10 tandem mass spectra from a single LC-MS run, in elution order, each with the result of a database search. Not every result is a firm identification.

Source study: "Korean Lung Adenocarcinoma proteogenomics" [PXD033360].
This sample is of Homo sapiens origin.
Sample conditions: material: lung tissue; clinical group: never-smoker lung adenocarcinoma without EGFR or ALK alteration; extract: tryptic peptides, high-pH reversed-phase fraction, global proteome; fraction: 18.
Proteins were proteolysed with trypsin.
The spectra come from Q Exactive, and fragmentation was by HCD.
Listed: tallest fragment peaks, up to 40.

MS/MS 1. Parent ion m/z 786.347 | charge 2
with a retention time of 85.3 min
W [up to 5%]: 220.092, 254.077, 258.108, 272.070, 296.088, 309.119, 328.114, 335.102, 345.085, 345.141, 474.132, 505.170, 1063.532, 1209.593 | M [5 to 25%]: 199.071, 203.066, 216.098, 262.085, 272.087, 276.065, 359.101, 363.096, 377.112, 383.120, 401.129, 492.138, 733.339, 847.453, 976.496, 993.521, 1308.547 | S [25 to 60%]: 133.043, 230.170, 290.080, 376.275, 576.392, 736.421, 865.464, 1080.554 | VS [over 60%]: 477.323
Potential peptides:
1) SDC[Carbamidomethyl]ESQEC[Carbamidomethyl]VTK[TMT6plex]: almost certain
Modified residues: carbamidomethylation on C3, carbamidomethylation on C8 and a TMT 6/10/11-plex tag on K11 | Species: Homo sapiens | Stretches of unproven order: S1-D2
Marked peaks:
133.04	imm. C(cam)
203.07	b2
216.10	int(SQ)
230.17	whole tag
258.11	int(QE)
262.09	int(C[Carbamidomethyl]E-CO)
272.07	int(C[Carbamidomethyl]E-H2O)
276.07	int(DC[Carbamidomethyl])
290.08	int(C[Carbamidomethyl]E)
335.10	a3
345.09	b3-H2O
345.14	int(ESQ)
359.10	int(C[Carbamidomethyl]ES-H2O)
363.10	b3
376.28	y1
377.11	int(C[Carbamidomethyl]ES)
474.13	b4-H2O
477.32	y2
492.14	b4
505.17	int(C[Carbamidomethyl]ESQ)
576.39	y3
736.42	y4
847.45	y5-H2O
865.46	y5
976.50	y6-NH3
993.52	y6
1063.53	y7-NH3
1080.55	y7
1209.59	y8

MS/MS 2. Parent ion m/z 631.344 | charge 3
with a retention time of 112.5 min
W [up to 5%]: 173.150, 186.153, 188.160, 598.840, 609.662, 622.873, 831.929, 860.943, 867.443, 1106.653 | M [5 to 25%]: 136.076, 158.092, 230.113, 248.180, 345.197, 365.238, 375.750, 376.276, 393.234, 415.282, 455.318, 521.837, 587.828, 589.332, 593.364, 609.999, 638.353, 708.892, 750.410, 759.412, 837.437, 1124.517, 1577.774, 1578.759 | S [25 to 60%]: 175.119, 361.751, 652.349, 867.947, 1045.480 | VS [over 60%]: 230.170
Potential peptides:
1) [TMT6plex]-YK[TMT6plex]PE[Dehydrated]SEELTAER: less likely
2) [TMT6plex]-YK[TMT6plex]PESE[Dehydrated]ELTAER: less likely
3) [TMT6plex]-YK[TMT6plex]PES[Dehydrated]EELTAER: less likely
The doubt is over which residue is modified.
Species: Homo sapiens
Marked peaks for the leading candidate:
136.08	imm. Y
158.09	y1-NH3
175.12	y1
230.11	y4-NH3^2
230.17	whole tag
365.24	a1
375.75	b2^2
393.23	b1
455.32	int(K[TMT6plex]P)
587.83	b6^2
589.33	y5
652.35	b7^2
708.89	b8^2
759.41	b9^2
1045.48	y9
1124.52	y10-H2O

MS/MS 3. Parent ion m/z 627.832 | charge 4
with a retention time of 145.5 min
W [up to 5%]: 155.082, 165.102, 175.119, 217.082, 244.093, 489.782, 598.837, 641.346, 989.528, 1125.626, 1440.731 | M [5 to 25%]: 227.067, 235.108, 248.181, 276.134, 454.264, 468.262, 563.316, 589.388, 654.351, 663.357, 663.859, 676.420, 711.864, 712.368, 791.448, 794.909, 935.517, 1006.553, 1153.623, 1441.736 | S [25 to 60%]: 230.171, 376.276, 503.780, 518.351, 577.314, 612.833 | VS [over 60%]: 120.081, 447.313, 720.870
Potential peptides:
1) [TMT6plex]-RLYGSEAFATDFQDSAAAK[TMT6plex] at M+2: almost certain
Modified residues: a TMT 6/10/11-plex tag on the N-terminus and a TMT 6/10/11-plex tag on K19 | Species: Homo sapiens | Stretches of unproven order: R1-E6, F12-Q13
Marked peaks:
120.08	imm. F
217.08	int(SE)
230.17	whole tag
244.09	int(QD)
276.13	int(FQ)
376.28	y1
447.31	y2
468.26	b6^2
503.78	b7^2
518.35	y3
577.31	b8^2
589.39	y4
612.83	b9^2
654.35	b10-H2O^2
663.36	b10^2
663.86	b10^2 13C
676.42	y5
711.86	b11-H2O^2
712.37	b11-H2O^2 13C
720.87	b11^2
791.45	y6
935.52	b6
989.53	b7-NH3
1006.55	b7
1125.63	a8
1153.62	b8
1440.73	b11
1441.74	b11 13C

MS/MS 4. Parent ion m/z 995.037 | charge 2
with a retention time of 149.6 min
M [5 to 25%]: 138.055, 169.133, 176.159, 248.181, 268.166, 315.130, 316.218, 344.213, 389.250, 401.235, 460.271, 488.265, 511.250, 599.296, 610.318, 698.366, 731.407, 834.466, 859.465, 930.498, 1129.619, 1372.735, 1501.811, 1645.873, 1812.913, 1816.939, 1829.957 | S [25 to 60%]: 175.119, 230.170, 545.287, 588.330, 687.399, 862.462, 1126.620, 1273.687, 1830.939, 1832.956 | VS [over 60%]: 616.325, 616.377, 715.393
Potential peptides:
1) [TMT6plex]-NGSGAVFPVAGADVQTLR at M+1: highly likely
Modified residues: a TMT 6/10/11-plex tag on the N-terminus | Species: Homo sapiens | Stretches of unproven order: P8-V9, G11-A12, V14-Q15, T16-L17
Marked peaks:
175.12	y1
230.17	whole tag
268.17	int(PVA)
315.13	int(AGAD)
316.22	a1
344.21	b1
389.25	y3
401.24	b2
460.27	a3
488.27	b3
511.25	int(PVAGAD)
545.29	b4
588.33	a5
599.30	b5-NH3
616.33	b5
616.38	y5
687.40	a6
698.37	b6-NH3
715.39	b6
731.41	y6
834.47	a7
859.47	y8
862.46	b7
930.50	y9
1126.62	y11
1129.62	b10
1273.69	y12

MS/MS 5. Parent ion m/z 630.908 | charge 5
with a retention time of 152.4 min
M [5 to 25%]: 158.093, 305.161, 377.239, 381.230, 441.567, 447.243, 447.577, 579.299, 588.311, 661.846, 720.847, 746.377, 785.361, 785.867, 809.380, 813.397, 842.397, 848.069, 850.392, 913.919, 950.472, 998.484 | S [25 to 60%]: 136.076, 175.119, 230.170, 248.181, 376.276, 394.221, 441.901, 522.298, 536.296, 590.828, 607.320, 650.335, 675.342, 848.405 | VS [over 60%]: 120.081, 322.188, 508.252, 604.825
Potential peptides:
1) [TMT6plex]-FLDRYFYNQEESVRFDSDVGEFR at M+3: more likely than not
2) [TMT6plex]-FLDRYFYN[Deamidated]QEESVRFDSDVGEFR at M+2: less likely
A deamidated peptide is hard to tell from a heavier isotope of the unmodified one.
Species: Homo sapiens
Marked peaks for the leading candidate:
120.08	imm. F
136.08	imm. Y
158.09	y1-NH3
175.12	y1
230.17	whole tag
305.16	y2-NH3
322.19	y2
377.24	b1
381.23	b4^2
508.25	y4
536.30	b6^2
607.32	y5
809.38	y7

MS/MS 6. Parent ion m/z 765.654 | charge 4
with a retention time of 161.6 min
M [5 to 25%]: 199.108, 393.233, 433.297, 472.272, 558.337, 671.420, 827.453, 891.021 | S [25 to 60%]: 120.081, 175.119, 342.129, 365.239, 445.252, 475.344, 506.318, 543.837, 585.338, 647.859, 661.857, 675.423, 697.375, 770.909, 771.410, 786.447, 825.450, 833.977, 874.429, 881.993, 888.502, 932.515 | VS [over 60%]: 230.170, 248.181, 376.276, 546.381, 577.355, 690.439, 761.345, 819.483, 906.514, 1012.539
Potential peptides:
1) [TMT6plex]-NLAFSPATM[Oxidation]AHAFLPTMPEDLLAQAR at M+1: less likely
2) [TMT6plex]-NLAFSPATMAHAFLPTM[Oxidation]PEDLLAQAR at M+1: less likely
The doubt is over which residue is modified.
Marked peaks for the leading candidate:
120.08	imm. F
175.12	y1
230.17	whole tag
445.25	y4
558.34	y5
671.42	y6
786.45	y7
1012.54	y9

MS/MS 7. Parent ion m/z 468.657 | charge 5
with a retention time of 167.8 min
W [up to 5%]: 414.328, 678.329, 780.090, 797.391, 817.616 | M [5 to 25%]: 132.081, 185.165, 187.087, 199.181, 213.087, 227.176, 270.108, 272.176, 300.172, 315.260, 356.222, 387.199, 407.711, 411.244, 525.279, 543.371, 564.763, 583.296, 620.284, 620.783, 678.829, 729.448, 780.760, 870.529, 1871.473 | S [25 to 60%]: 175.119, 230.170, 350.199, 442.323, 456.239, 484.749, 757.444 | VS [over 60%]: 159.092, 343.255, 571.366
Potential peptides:
1) [TMT6plex]-LVEWIIVQC[Carbamidomethyl]GPDVGRPDR at M+1: almost certain
Modified residues: a TMT 6/10/11-plex tag on the N-terminus and carbamidomethylation on C9 | Species: Homo sapiens | Stretches of unproven order: V7-Q8, V13-R15, P16-D17
Marked peaks:
159.09	imm. W
175.12	y1
199.18	int(II-CO)
213.09	int(PD)
227.18	int(II)
230.17	whole tag
270.11	int(GPD)
272.18	int(WI-CO)
300.17	int(WI)
315.26	a1
343.26	b1
350.20	y6^2
387.20	y3
407.71	y7^2
414.33	a2
442.32	b2
456.24	y8^2
484.75	y9^2
525.28	int(PDVGR)
543.37	a3
564.76	y10^2
571.37	b3
583.30	y5-NH3
620.28	y11-NH3^2
620.78	y11-NH3^2 13C
678.33	y12^2
678.83	y12^2 13C
729.45	a4
757.44	b4
780.09	parent^3
797.39	y7-NH3
870.53	b5

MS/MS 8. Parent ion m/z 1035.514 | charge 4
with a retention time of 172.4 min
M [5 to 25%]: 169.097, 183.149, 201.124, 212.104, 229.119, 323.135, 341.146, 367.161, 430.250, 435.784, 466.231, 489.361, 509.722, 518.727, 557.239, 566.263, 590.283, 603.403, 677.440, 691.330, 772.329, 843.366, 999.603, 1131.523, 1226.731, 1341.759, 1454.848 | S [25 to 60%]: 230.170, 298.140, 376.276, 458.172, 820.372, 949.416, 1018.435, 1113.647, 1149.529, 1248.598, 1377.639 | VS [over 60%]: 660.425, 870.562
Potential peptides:
1) [TMT6plex]-AEC[Carbamidomethyl]TEESIVEQTYAPAEC[Carbamidomethyl]VSQAIDINEPIGNLK[TMT6plex] at M+2: highly likely
2) [TMT6plex]-AEC[Carbamidomethyl]TEESIVEQTYAPAEC[Carbamidomethyl]VSQ[Deamidated]AIDINEPIGNLK[TMT6plex] at M+1: less likely
3) [TMT6plex]-AEC[Carbamidomethyl]TEESIVEQ[Deamidated]TYAPAEC[Carbamidomethyl]VSQAIDINEPIGNLK[TMT6plex] at M+1: less likely
A deamidated peptide is hard to tell from a heavier isotope of the unmodified one.
Modified residues: a TMT 6/10/11-plex tag on the N-terminus, carbamidomethylation on C3, carbamidomethylation on C18 and a TMT 6/10/11-plex tag on K33 | Species: Homo sapiens | Stretches of unproven order: A1-E2, S7-I8, Q11-A22, P28-I29
Marked peaks for the leading candidate:
169.10	int(AP)
201.12	int(SI)
229.12	int(VE)
230.17	whole tag
298.14	int(PAE)
323.14	int(NEP-H2O)
341.15	int(NEP)
376.28	y1
430.25	b2
435.78	y6^2
458.17	int(PAEC[Carbamidomethyl])
489.36	y2
557.24	int(PAEC[Carbamidomethyl]V)
590.28	b3
603.40	y3
660.43	y4
691.33	b4
820.37	b5
870.56	y6
949.42	b6
999.60	y7
1018.44	b7-H2O
1113.65	y8
1131.52	b8-H2O
1149.53	b8
1226.73	y9
1248.60	b9
1341.76	y10
1377.64	b10
1454.85	y11

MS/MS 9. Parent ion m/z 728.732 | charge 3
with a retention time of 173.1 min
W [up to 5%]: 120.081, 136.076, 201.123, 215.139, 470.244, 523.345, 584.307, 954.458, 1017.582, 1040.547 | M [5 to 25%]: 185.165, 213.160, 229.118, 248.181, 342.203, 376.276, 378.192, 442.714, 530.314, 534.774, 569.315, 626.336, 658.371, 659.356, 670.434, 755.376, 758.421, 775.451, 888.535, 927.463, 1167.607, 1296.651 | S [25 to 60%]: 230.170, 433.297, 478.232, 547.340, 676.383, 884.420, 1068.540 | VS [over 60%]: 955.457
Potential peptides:
1) [TMT6plex]-E[Dehydrated]EVGEEAIVELVENGK[TMT6plex]: about even
2) [TMT6plex]-EE[Dehydrated]VGEEAIVELVENGK[TMT6plex]: about even
The doubt is over which residue is modified.
Species: Homo sapiens
Marked peaks for the leading candidate:
185.17	int(IV-CO)
201.12	int(EV-CO)
213.16	int(IV)
229.12	int(EV)
230.17	whole tag
342.20	int(IVE)
376.28	y1
433.30	y2
470.24	b2
530.31	y3-NH3
547.34	y3
569.32	b3
626.34	b4
658.37	y4-H2O
659.36	y4-NH3
676.38	y4
755.38	b5
758.42	y5-NH3
775.45	y5
884.42	b6
888.54	y6
927.46	a7
955.46	b7
1017.58	y7
1040.55	a8
1068.54	b8
1167.61	b9
1296.65	b10

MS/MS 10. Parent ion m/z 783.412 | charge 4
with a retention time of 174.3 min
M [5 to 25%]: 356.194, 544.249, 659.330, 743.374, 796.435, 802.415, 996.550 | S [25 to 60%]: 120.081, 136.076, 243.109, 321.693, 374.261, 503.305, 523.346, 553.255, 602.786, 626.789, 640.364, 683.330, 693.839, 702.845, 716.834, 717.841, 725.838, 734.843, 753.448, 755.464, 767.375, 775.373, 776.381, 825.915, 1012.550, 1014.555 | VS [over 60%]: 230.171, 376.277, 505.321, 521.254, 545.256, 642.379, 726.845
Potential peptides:
1) [TMT6plex]-RM[Oxidation]PC[Carbamidomethyl]AED[Dehydrated]YLSVVLNQLC[Carbamidomethyl]VLHEK[TMT6plex]: less likely
2) [TMT6plex]-RM[Oxidation]PC[Carbamidomethyl]AE[Dehydrated]DYLSVVLNQLC[Carbamidomethyl]VLHEK[TMT6plex]: less likely
3) [TMT6plex]-RM[Oxidation]PC[Carbamidomethyl]AEDYLS[Dehydrated]VVLNQLC[Carbamidomethyl]VLHEK[TMT6plex]: less likely
The doubt is over which residue is modified.
Marked peaks for the leading candidate:
136.08	imm. Y
230.17	whole tag
321.69	y3^2
356.19	int(LNQ)
376.28	y1
505.32	y2
544.25	b7^2
642.38	y3
716.83	b10-H2O^2
725.84	b10^2
755.46	y4
775.37	b11^2
996.55	y6-H2O
1014.56	y6